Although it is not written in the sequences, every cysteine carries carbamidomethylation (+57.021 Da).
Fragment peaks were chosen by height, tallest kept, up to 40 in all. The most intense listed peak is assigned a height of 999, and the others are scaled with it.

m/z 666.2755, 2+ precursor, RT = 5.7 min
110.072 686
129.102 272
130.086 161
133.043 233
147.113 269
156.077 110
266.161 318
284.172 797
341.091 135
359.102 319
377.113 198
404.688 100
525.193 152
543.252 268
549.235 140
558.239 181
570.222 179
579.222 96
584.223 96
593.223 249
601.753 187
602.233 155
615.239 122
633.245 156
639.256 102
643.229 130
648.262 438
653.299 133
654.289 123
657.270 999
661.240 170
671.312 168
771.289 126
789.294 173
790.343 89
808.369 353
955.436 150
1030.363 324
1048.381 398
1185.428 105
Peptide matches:
1. ESCFHQSGDHK [0.99]
Elemental formula: C54H78N18O20S
Calculated mass: 1330.5360 Da
Error: +0.3 ppm
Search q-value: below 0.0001
Order not fixed by the main ion series: S7-D9
What each peak is: 147.113 y_1, 284.172 y_2, 543.252 y_5, 671.312 y_6, 808.369 y_7, 404.688 y_7^2+, 955.436 y_8, 558.239 y_9^2+, 601.753 y_10^2+, 377.113 b_3, 661.240 b_5, 789.294 b_6, 1048.381 b_9, 1185.428 b_10, 593.223 b_10^2+, 129.102 y_1-18, 130.086 y_1-17, 266.161 y_2-18, 653.299 y_6-18, 654.289 y_6-17, 549.235 y_9-18^2+, 359.102 b_3-18, 643.229 b_5-18, 771.289 b_6-18, 1030.363 b_9-18, 584.223 b_10-18^2+, 633.245 a_5, 657.270 precursor-18^2+, 110.072 imm(H), 133.043 imm(C(cam))

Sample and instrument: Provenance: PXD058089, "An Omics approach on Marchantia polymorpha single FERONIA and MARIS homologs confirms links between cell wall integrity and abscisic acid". The sample is from Marchantia polymorpha. Sample conditions: run type: fraction series; material: thallus with rhizoids; pooled conditions: Tak-1, Tak-2, Mpfer-1, Mpmri-1; extract: strong cation exchange fractionation; fraction: SCX fraction 8. Digestion enzyme: trypsin. The spectra come from Q Exactive Plus, and fragmentation was by HCD.